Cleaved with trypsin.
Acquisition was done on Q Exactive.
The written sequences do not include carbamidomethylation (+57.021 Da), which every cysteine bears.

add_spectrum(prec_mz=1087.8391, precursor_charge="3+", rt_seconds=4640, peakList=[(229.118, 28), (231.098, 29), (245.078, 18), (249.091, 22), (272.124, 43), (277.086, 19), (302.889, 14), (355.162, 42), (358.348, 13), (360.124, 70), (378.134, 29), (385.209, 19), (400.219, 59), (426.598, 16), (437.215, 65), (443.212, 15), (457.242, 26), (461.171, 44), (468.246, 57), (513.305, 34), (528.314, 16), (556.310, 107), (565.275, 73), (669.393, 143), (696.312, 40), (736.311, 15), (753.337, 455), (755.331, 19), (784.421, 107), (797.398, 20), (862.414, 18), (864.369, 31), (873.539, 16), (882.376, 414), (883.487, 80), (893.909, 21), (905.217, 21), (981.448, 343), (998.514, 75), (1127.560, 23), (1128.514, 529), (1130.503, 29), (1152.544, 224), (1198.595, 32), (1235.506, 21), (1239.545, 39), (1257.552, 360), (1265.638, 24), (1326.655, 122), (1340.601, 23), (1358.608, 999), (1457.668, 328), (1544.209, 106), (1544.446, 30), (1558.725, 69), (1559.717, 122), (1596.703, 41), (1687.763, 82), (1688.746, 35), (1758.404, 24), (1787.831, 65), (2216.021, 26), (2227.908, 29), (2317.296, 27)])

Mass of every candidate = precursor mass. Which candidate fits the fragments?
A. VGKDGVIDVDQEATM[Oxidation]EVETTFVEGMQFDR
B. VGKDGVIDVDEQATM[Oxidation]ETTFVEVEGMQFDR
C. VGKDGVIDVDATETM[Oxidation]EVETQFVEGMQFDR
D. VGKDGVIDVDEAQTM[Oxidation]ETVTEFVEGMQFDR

D: VGKDGVIDVDEAQTM[Oxidation]ETVTEFVEGMQFDR.

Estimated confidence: confident, 99%
Assignments: 229.118 internal ID | 231.098 internal ET | 245.078 internal DE | 249.091 internal TM[Oxidation] | 272.124 internal DGV | 277.086 internal M[Oxidation]E | 360.124 internal TM[Oxidation]E-H2O | 378.134 internal TM[Oxidation]E | 385.209 internal DGVI | 400.219 b4 | 437.215 y3 | 443.212 internal IDVD | 457.242 b5 | 528.314 a6 | 556.310 b6 | 565.275 y4 | 669.393 b7 | 696.312 y5 | 736.311 y6-NH3 | 753.337 y6 | 784.421 b8 | 864.369 y7-H2O | 882.376 y7 | 883.487 b9 | 893.909 b17-H2O++ | 981.448 y8 | 998.514 b10 | 1127.560 b11 | 1128.514 y9 | 1198.595 b12 | 1239.545 y21++ | 1257.552 y10 | 1326.655 b13 | 1340.601 y11-H2O | 1358.608 y11 | 1457.668 y12 | 1544.209 b28++ | 1558.725 y13 | 1559.717 y13 isotope | 1687.763 y14